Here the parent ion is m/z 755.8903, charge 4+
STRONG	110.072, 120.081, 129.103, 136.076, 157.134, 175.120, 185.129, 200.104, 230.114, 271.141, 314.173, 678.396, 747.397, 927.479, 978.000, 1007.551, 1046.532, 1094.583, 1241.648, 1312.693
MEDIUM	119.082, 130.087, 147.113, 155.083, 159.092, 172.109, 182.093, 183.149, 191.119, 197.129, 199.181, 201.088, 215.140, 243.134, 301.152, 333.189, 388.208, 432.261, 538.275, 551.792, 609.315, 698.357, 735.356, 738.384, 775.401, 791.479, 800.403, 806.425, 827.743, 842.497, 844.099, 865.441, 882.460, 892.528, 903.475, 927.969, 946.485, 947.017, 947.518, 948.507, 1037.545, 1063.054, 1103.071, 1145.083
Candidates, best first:
* LAEIIEM[Oxidation]IHTASLIHDDVLDESDIRR, probability 0.99
PTMs: oxidation on M7
Elemental formula: C129H214N36O45S
Calculated monoisotopic mass: 3019.5285 Da
Precursor error: +1.2 ppm
Explained intensity: 30%
Bond coverage: 12 of 25
Observed mass: 3019.532 Da
Residues the ladder does not order: L1-A2, E6-M7, A11-I14, H15-D16, D17-D20, E21-R25
Fragment annotation: b(2) (185.129); a(2) (157.134); b(3) (314.173); y(1) (175.120); H immonium (110.072); y(17) 2+ (978.000); y(18) 2+ (1046.532); y(16) 2+ (927.479); y(22) 3+ (865.441); y(12) 2+ (735.356); y(6) (775.401); y(6) 2+ (388.208); y(19) 2+ (1103.071); y(21) 3+ (827.743); y(10) 2+ (609.315)

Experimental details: The enzyme used for digestion was trypsin. Fragmentation method: HCD.